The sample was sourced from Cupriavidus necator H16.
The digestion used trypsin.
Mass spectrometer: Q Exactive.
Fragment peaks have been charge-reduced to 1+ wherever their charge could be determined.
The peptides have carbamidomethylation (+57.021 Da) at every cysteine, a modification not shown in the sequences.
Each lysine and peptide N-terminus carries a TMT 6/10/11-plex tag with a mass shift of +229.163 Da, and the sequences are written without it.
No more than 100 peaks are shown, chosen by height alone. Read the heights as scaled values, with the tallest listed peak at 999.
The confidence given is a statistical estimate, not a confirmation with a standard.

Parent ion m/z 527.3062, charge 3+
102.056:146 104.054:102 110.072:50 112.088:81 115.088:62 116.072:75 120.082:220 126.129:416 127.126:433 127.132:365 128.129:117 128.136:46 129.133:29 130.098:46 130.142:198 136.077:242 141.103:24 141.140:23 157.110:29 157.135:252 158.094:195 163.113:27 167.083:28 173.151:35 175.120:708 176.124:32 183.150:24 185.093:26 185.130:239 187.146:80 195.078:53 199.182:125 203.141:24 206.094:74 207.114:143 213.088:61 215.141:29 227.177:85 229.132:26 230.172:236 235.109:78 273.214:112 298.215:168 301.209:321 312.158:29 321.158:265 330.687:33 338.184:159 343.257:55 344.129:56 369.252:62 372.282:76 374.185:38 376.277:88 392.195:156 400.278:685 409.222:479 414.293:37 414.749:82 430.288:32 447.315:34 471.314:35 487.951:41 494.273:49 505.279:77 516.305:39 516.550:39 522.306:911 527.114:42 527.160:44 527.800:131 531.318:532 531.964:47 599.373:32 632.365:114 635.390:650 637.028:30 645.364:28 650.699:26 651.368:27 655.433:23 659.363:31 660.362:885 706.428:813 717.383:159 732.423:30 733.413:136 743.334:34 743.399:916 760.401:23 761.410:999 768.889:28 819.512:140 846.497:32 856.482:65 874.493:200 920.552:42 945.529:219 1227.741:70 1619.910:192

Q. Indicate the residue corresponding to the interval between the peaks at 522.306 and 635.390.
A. With a residue mass of 113.084, leucine or isoleucine (L/I) matches the gap of 113.084.

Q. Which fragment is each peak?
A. y1 (175.120), y2 (338.184), y3 (409.222), y4 (522.306), y5 (635.390), y6 (706.428), y7 (819.512), y8 (920.552), b1 (301.209), b2 (400.278), b3 (531.318), b4 (660.362), b5 (761.410), b6 (874.493), b7 (945.529), y1-H2O (157.110), y1-NH3 (158.094), y2-NH3 (321.158), y3-NH3 (392.195), y4-NH3 (505.279), y9-H2O^2+ (516.305), b5-H2O (743.399), b6-H2O (856.482), a1 (273.214), a2 (372.282), a4 (632.365), a5 (733.413), a6 (846.497), internal LA-CO (157.135), internal LA (185.130), internal TL-CO (187.146), internal II-CO (199.182), internal AY-CO (207.114), internal TL (215.141), internal II (227.177), internal AY (235.109), internal LAI (298.215), internal AIIA (369.252), immonium E (102.056), immonium M (104.054), immonium R-NH3 (112.088), immonium Y (136.077), intact tag (230.172), reporter ion (126.129), reporter ion (127.126), reporter ion (127.132), reporter ion (128.129), reporter ion (128.136), reporter ion (129.133), reporter ion (130.142), y1 isotope (176.124)

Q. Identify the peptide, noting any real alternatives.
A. AVMETLAIIAYR [high]

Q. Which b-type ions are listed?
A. b1, b2, b3, b4, b5, b6 and b7.